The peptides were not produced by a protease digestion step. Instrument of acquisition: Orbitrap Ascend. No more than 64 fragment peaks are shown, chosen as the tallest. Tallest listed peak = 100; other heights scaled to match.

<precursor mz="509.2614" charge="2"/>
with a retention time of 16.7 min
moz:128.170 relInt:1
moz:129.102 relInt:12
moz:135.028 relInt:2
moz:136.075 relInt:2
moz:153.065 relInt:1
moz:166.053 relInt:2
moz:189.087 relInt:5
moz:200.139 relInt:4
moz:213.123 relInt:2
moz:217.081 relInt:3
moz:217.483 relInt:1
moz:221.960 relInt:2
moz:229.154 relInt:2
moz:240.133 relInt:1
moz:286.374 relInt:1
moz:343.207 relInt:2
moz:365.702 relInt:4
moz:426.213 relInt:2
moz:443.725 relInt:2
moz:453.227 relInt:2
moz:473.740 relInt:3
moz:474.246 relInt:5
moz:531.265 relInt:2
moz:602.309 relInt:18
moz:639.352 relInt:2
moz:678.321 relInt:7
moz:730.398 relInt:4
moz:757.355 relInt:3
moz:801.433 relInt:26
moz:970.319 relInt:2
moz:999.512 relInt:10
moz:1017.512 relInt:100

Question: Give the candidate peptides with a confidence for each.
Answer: SEAKQMPRA - 99%

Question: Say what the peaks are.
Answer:
a2 189.087
b2 217.081
y3 343.207
y6(2+) 365.702
y4 474.246
y5 602.309
y6 730.398
y7 801.433
parent 1017.512